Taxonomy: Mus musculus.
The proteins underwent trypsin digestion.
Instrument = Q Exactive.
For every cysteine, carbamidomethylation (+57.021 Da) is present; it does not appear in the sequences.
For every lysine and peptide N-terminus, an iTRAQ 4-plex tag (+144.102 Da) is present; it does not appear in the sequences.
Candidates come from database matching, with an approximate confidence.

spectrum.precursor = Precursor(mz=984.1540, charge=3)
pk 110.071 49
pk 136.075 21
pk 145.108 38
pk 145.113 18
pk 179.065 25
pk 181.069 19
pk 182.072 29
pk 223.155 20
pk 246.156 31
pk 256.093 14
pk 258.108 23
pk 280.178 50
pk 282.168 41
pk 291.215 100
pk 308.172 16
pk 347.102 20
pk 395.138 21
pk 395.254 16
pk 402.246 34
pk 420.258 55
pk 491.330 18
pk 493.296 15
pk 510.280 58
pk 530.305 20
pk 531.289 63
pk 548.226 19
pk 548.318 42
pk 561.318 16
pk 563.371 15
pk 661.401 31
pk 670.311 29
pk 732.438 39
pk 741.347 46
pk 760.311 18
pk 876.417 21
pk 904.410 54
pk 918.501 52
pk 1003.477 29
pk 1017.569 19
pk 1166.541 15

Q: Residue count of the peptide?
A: Length: 21 residues.

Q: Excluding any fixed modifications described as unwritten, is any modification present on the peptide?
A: Nope.

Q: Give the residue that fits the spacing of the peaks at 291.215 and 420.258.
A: Delta = 129.043; match: glutamate (E) (residue mass 129.043).

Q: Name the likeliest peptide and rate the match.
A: HIDCAYVYHNENEVGEAIKEK
Chance of being right: 90%
Competing matches: none in contention

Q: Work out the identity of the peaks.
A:
110.07	immonium H
136.08	immonium Y
145.11	cleaved tag
258.11	int(GEA)
282.17	b1
291.22	y1
347.10	int(DCA)
395.14	int(CAY)
395.25	b2
402.25	y2-18
420.26	y2
510.28	b3
670.31	b4
741.35	b5
876.42	a6
904.41	b6
1003.48	b7
1166.54	b8